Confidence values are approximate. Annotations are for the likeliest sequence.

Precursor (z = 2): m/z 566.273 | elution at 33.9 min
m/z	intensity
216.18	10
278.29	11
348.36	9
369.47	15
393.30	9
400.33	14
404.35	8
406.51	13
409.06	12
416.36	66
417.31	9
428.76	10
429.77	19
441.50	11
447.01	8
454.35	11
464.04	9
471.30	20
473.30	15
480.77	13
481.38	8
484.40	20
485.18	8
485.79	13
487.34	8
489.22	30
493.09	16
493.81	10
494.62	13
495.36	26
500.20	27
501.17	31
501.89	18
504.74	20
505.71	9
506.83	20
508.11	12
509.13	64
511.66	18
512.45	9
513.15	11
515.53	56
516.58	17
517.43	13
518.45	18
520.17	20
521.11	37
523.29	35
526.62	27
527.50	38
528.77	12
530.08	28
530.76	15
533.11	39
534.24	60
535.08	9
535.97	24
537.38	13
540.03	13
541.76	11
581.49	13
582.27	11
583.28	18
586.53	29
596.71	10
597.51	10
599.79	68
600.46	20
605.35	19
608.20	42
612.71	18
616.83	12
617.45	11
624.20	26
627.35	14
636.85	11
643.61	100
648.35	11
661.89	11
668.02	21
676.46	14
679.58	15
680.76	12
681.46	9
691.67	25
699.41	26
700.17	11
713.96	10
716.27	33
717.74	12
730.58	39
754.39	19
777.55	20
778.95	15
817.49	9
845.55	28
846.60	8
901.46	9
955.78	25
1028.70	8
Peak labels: {"416.36": "y4", "417.31": "y4 iso1", "471.30": "b5-H2O", "489.22": "b5", "509.13": "y11^2+", "515.53": "y5", "516.58": "y5 iso1", "586.53": "y6", "617.45": "b7", "643.61": "y7", "699.41": "b8-NH3", "716.27": "b8", "730.58": "y8", "845.55": "y9", "846.60": "y9 iso1"}
Top candidate: DGNDSGAVGLAR, 99%
Formula: C44H74N16O19
Calculated mass: 1130.5316 Da
Share of listed intensity explained: 27%
Measured neutral mass: 1130.531 Da

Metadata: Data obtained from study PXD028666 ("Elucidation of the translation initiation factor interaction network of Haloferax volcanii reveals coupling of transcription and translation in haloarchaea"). Material from Haloferax volcanii was analysed. Recorded for this sample: material: cytoplasmic extract, nickel affinity eluate; extract: His6-tag co-affinity isolation, tryptic digest. The digesting enzyme was trypsin. MS/MS on LTQ Orbitrap Velos, fragmentation by CID. The fragment scans are low resolution (about ±0.5 m/z).